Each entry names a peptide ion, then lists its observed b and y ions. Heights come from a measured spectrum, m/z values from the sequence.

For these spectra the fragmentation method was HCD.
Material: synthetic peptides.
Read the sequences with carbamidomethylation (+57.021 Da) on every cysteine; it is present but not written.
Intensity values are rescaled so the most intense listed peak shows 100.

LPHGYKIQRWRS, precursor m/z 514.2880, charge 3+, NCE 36
106.050 9 y1
211.144 4 b2
262.151 1 y2
348.203 2 b3
423.241 2 y6^2
448.230 6 y3
487.288 4 y7^2
568.820 11 y8^2
597.331 100 y9^2
665.860 63 y10^2
714.386 15 y11^2
1193.654 1 y9

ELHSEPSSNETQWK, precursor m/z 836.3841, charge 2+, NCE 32
147.113 14 y1
243.134 2 b2
333.192 41 y2
380.193 74 b3
461.251 10 y3
467.225 21 b4
538.754 3 y9^2
555.739 2 b10^2
562.298 19 y4
596.267 30 b5
606.262 1 b11^2
670.292 1 b12^2
691.341 5 y5
693.320 1 b6
715.321 48 y12^2
771.863 4 y13^2
780.352 2 b7
805.384 7 y6
867.384 3 b8
892.416 7 y7
979.448 6 y8
981.427 4 b9
1076.501 100 y9
1110.470 5 b10
1205.543 18 y10
1211.517 4 b11
1292.575 38 y11
1339.576 6 b12
1525.655 2 b13

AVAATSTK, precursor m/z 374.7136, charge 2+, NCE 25
147.113 17 y1
171.113 28 b2
242.150 6 b3
339.195 2 y7^2
436.240 6 y4
507.277 13 y5
578.314 100 y6
677.383 4 y7

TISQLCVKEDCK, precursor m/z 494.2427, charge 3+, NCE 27
147.113 2 y1
215.139 11 b2
302.171 1 b3
307.143 15 y2
340.158 1 y5^2
389.692 1 y6^2
422.170 2 y3
469.707 2 y7^2
526.249 8 y8^2
551.213 3 y4
587.792 1 b10^2
590.278 3 y9^2
633.794 100 y10^2
679.308 4 y5
690.336 3 y11^2
778.376 3 y6
938.407 5 y7
1051.491 5 y8

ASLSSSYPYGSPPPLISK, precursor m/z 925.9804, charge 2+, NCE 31
147.113 6 y1
159.076 4 b2
234.145 17 y2
272.160 3 b3
347.229 6 y3
359.193 8 b4
557.366 8 y5
578.324 4 y11^2
654.419 22 y6
696.320 3 b7
751.471 100 y7
838.503 9 y8
895.525 16 y9
1058.588 9 y10
1155.641 89 y11
1318.704 9 y12
1405.736 4 y13